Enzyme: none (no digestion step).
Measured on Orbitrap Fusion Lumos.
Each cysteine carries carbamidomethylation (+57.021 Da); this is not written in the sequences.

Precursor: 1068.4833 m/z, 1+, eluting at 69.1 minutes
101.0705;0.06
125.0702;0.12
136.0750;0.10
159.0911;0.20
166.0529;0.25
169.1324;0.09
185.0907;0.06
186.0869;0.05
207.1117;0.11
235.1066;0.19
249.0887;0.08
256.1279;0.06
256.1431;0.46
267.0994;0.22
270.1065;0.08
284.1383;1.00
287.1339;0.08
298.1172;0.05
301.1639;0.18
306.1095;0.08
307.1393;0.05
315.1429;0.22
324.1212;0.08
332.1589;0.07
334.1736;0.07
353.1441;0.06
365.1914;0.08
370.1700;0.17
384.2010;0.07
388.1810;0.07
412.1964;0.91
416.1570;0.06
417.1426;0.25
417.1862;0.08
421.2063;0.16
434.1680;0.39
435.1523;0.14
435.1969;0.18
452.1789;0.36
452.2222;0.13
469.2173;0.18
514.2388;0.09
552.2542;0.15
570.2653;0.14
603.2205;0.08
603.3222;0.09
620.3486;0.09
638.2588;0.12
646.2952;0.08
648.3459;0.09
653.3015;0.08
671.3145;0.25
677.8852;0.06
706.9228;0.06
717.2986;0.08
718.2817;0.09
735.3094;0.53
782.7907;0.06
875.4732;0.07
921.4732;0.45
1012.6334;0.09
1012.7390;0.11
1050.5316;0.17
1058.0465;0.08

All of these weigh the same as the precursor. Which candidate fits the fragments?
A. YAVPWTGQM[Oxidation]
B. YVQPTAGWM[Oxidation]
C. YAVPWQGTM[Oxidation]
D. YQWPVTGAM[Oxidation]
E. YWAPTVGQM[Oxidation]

C, which is YAVPWQGTM[Oxidation].

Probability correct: 99%
Peaks accounted for:
Imm-Q	101.0705
Imm-Y	136.0750
Imm-W	159.0911
y1	166.0529
a2	207.1117
b2	235.1066
y2-H2O	249.0887
y2	267.0994
QGT internal	287.1339
y3-H2O	306.1095
y3	324.1212
b3	334.1736
y4-CH4SO	388.1810
PWQ internal	412.1964
y4-H2O	434.1680
y4-NH3	435.1523
y4	452.1789
PWQG internal	469.2173
PWQGT internal	570.2653
y5	638.2588
y6-CH4SO	671.3145
y6-H2O	717.2986
y6-NH3	718.2817
y6	735.3094